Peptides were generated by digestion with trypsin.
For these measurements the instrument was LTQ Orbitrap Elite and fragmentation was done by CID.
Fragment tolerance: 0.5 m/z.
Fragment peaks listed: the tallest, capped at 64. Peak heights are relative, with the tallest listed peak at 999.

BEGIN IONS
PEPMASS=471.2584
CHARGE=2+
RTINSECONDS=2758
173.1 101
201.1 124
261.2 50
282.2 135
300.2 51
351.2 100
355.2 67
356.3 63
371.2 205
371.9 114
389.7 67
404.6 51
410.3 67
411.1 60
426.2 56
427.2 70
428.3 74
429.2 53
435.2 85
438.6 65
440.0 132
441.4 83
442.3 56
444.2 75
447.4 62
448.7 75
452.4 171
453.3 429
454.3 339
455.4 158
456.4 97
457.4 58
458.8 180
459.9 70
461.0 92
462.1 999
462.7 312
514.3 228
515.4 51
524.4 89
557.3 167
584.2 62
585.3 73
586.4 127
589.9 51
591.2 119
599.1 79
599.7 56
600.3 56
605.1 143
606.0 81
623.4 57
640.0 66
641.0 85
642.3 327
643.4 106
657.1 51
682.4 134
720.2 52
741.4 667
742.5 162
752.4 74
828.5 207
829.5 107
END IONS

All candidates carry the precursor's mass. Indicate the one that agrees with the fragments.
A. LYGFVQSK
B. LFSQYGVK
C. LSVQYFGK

Candidate C, LSVQYFGK. Matched b and y ions by option: 2 for A, 2 for B and 10 for C.

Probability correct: 99%
Ion assignments:
  173.1 a2
  201.1 b2
  282.2 b3-H2O
  300.2 b3
  351.2 y3
  371.2 y6++
  410.3 b4-H2O
  428.3 b4
  462.1 p-H2O++
  514.3 y4
  515.4 y4 isotope
  591.2 b5
  642.3 y5
  643.4 y5 isotope
  720.2 b6-H2O
  741.4 y6
  742.5 y6 isotope
  828.5 y7
  829.5 y7 isotope